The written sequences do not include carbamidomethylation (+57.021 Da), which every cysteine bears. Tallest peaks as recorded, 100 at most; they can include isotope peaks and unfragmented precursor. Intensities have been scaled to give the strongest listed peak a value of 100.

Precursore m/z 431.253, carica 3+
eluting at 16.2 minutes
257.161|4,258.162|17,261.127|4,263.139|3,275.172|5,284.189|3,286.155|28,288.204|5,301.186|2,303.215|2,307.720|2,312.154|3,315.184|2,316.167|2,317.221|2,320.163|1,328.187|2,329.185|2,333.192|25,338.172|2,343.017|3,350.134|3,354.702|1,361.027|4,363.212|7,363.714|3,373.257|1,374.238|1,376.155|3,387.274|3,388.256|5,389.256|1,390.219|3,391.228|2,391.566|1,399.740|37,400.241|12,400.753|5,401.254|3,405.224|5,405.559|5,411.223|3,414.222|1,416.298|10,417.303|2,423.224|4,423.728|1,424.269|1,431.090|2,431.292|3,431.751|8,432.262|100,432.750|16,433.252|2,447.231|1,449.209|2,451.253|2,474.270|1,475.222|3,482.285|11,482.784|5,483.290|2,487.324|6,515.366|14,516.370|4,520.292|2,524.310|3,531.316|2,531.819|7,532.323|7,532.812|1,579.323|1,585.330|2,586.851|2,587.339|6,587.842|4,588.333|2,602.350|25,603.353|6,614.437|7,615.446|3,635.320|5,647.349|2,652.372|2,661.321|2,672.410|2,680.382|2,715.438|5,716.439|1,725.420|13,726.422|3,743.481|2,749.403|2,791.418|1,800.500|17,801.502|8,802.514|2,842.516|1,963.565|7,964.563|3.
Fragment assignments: y2 (303.215), y3 (416.298), y4 (515.366), y5 (614.437), y5(2+) (307.720), y6 (743.481), y7 (800.500), y7(2+) (400.753), y8 (963.565), y8(2+) (482.285), y9(2+) (531.819), b3 (329.185), y10-18(2+) (586.851), y10-17(2+) (587.339), b3-17 (312.154), b4-17 (475.222), a3 (301.186), VYG internal (320.163), EVV internal (328.187), YGE internal (350.134), y7(2+)+i (401.254), y3+i (417.303), y8(2+)+i (482.784), y8(2+)+2i (483.290), y4+i (516.370), y9(2+)+i (532.323), y10-17(2+)+i (587.842), y7+i (801.502), y8+i (964.563)
Best candidate: TQVYGEVVLRK [90%]
Formula: C58H98N16O17
Explained intensity: 25%
Backbone bonds with an ion: 8 of 10
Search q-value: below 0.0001
Precursor neutral mass: 1290.737 Da
Looks chimeric with: M[Oxidation]IDVLQK, charge 2, m/z 431.74; its peaks: b2 (261.127), y2 (275.172), b3 (376.155), y3 (388.256), y4 (487.324), y5 (602.350), y6 (715.438)

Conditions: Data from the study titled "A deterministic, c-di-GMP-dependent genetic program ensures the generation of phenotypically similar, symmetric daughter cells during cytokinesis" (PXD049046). The biological source of the sample is Myxococcus xanthus. The digestion used trypsin. The mass spectrometer used was Orbitrap Exploris 480, with HCD as the fragmentation method.